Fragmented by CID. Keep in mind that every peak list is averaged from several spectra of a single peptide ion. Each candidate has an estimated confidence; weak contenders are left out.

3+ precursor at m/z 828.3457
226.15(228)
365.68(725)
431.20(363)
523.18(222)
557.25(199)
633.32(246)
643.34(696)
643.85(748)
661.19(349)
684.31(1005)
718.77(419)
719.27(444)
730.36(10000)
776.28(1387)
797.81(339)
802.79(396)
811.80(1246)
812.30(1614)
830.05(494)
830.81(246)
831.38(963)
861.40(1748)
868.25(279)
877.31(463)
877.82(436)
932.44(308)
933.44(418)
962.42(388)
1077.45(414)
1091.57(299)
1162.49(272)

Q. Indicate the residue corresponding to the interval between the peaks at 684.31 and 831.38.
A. The interval measures 147.07 and matches phenylalanine (F), residue mass 147.07.

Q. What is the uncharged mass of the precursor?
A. Using (m/z − 1.00728) × 3, the mass is 2482.015 Da.

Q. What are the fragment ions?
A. y7 730.36 | y8 861.40 | b14(2+)+i 812.30 | b13(2+) 776.28 | b14(2+) 811.80 | b6 684.31 | b7 831.38 | y7(2+) 365.68 | b15(2+) 877.31 | b12(2+)+i 719.27 | b15(2+)+i 877.82 | b12(2+) 718.77 | b9 1077.45 | b14-H2O(2+) 802.79 | b8 962.42 | y8(2+) 431.20 | y9 932.44 | y11 1162.49 | y6 633.32 | b2 226.15 | int. FMDE 523.18

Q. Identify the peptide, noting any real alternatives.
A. {"KPEDDVFMDEDDDAMPSDNVAK": 0.99}

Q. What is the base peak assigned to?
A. You are looking at y7 at m/z 730.36, which corresponds to the last 7 residues (PSDNVAK), charge 1+.

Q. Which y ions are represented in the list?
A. y6, y7, y8, y9 and y11.